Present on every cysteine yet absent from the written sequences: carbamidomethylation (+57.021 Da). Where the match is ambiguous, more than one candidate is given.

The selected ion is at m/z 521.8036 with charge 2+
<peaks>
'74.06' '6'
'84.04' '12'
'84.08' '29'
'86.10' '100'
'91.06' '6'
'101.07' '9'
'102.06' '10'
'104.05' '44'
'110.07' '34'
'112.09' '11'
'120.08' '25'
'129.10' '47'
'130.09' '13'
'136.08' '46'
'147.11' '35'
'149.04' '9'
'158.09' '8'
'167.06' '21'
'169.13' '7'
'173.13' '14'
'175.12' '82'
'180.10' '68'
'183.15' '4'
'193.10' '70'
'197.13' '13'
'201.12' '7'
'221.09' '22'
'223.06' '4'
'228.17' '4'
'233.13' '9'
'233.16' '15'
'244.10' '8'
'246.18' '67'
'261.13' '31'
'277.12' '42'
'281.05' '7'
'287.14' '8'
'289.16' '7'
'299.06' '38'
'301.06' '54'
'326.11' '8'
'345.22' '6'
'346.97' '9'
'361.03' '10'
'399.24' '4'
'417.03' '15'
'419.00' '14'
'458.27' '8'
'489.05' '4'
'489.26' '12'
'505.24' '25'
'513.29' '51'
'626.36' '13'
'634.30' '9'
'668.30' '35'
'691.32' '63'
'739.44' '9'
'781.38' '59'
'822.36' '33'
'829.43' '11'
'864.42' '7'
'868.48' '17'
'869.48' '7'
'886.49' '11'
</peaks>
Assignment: RLENLIER
Probability correct: 99%
Elemental formula: C44H79N15O14; Theoretical neutral mass: 1041.5931 Da; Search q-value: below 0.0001; Taxon: Nasonia vitripennis; Neutral mass: 1041.593 Da
Annotation:
<peaks>
'74.06' '6' "?"
'84.04' '12' "immonium E-H2O"
'84.08' '29' "?"
'86.10' '100' "immonium L/I"
'91.06' '6' "?"
'101.07' '9' "?"
'102.06' '10' "immonium E"
'104.05' '44' "?"
'110.07' '34' "?"
'112.09' '11' "immonium R-NH3"
'120.08' '25' "?"
'129.10' '47' "?"
'130.09' '13' "?"
'136.08' '46' "?"
'147.11' '35' "?"
'149.04' '9' "?"
'158.09' '8' "y1-NH3+"
'167.06' '21' "?"
'169.13' '7' "?"
'173.13' '14' "?"
'175.12' '82' "y1+"
'180.10' '68' "?"
'183.15' '4' "?"
'193.10' '70' "?"
'197.13' '13' "?"
'201.12' '7' "?"
'221.09' '22' "?"
'223.06' '4' "?"
'228.17' '4' "?"
'233.13' '9' "?"
'233.16' '15' "?"
'244.10' '8' "?"
'246.18' '67' "?"
'261.13' '31' "?"
'277.12' '42' "?"
'281.05' '7' "?"
'287.14' '8' "y2-NH3+"
'289.16' '7' "?"
'299.06' '38' "?"
'301.06' '54' "?"
'326.11' '8' "?"
'345.22' '6' "?"
'346.97' '9' "?"
'361.03' '10' "?"
'399.24' '4' "b3+"
'417.03' '15' "?"
'419.00' '14' "?"
'458.27' '8' "?"
'489.05' '4' "?"
'489.26' '12' "?"
'505.24' '25' "?"
'513.29' '51' "b4+"
'626.36' '13' "b5+"
'634.30' '9' "?"
'668.30' '35' "?"
'691.32' '63' "?"
'739.44' '9' "b6+"
'781.38' '59' "?"
'822.36' '33' "?"
'829.43' '11' "?"
'864.42' '7' "?"
'868.48' '17' "b7+"
'869.48' '7' "y7-NH3+"
'886.49' '11' "y7+"
</peaks>

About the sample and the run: Organism: Nasonia vitripennis. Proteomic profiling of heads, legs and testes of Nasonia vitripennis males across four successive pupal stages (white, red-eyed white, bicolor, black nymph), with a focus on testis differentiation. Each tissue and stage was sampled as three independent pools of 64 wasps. Peptides were generated by digestion with trypsin. Instrument for these spectra: Q Exactive HF.